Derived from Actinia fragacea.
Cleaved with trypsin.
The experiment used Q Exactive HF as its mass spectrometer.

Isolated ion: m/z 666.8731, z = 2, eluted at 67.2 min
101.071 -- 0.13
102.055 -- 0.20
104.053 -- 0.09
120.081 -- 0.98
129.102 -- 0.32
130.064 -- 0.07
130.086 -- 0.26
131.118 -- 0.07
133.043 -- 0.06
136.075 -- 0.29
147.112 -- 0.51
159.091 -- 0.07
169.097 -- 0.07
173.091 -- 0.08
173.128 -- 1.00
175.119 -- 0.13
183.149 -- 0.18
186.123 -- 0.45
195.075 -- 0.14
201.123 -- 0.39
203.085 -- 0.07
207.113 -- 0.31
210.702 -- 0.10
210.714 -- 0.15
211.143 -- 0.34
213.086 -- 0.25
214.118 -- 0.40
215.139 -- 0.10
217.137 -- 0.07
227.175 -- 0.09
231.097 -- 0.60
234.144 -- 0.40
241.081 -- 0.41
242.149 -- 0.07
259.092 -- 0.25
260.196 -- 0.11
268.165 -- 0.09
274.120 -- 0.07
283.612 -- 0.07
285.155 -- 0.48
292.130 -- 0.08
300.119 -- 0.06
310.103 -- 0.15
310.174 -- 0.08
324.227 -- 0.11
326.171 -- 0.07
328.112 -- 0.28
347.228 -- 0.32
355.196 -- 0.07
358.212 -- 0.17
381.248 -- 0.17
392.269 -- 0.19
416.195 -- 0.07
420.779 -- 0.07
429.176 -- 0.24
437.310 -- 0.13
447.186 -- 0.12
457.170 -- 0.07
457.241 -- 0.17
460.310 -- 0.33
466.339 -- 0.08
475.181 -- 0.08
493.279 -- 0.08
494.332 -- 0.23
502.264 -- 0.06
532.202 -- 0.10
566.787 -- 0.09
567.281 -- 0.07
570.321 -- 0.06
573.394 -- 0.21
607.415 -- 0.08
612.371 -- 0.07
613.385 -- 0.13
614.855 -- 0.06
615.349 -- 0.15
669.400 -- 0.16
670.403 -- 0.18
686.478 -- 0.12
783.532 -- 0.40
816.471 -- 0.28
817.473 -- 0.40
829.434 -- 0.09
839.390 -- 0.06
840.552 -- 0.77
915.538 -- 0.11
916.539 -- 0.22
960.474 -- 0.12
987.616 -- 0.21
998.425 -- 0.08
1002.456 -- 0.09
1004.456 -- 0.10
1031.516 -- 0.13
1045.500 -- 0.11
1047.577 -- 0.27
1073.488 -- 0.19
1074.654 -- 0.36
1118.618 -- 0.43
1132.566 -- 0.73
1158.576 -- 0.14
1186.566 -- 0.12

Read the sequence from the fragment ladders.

The precursor's neutral mass is 1331.732 Da, given m/z 666.8731 and charge 2+.

y ladder, read from the C-terminal end, beginning with water plus a proton (19.018):
y1 147.112: +128.094 = K
y2 234.144: +87.032 = S
y3 347.228: +113.084 = L/I
y4 460.310: +113.082 = L/I
y5 573.394: +113.084 = L/I
y6 686.478: +113.084 = L/I
y7 783.532: +97.054 = P
y8 840.552: +57.020 = G
y9 987.616: +147.064 = F
y10 1074.654: +87.038 = S
How far from the last y ion to MH+? 258.08 = tentatively E + E

From these steps alone: (258.08 Da)SFGPLLLLSK. Mass does not tell L from I, so L stands for either.

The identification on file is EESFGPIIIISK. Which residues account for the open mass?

258.08: EE, 258.085 by calculation
Peptide mass: 1331.734 Da (calculated).

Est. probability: 99%
Marked peaks: 102.055 -> a1 | 120.081 -> Imm-F | 129.102 -> y1-H2O | 130.086 -> y1-NH3 | 147.112 -> y1 | 231.097 -> a2 | 234.144 -> y2 | 241.081 -> b2-H2O | 259.092 -> b2 | 268.165 -> int GPI | 274.120 -> int SFG-H2O | 292.130 -> int SFG | 324.227 -> int PII | 328.112 -> b3-H2O | 347.228 -> y3 | 381.248 -> int GPII | 392.269 -> y7(2+) | 420.779 -> y8(2+) | 437.310 -> int PIII | 460.310 -> y4 | 475.181 -> b4-H2O | 532.202 -> b5-H2O | 573.394 -> y5 | 686.478 -> y6 | 783.532 -> y7 | 840.552 -> y8 | 987.616 -> y9 | 1074.654 -> y10